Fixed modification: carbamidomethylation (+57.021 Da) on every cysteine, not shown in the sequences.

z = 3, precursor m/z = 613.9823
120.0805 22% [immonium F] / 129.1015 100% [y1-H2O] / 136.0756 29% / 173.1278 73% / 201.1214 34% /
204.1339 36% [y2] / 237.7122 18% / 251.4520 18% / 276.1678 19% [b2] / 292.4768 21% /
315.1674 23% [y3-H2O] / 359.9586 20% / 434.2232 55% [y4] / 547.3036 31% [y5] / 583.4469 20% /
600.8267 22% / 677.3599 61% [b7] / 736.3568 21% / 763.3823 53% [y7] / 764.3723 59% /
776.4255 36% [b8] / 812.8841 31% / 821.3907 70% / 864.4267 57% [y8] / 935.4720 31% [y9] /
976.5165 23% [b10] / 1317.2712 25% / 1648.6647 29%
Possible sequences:
1. FKTTAGAVEATSEITEGK | 0.99
Formula: C79H130N20O30 | Mass error: -0.6 ppm | Protein match: Nop domain-containing protein (nol-58, O45012)

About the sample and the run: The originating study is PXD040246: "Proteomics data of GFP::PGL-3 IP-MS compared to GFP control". Species of origin: Caenorhabditis elegans. Sample details: material: embryos; treatment: heat stress (26 °C); extract: GFP-Trap immunoprecipitation. Digestion enzyme: trypsin. Instrument used: Orbitrap Exploris 480. Fragmentation used: HCD.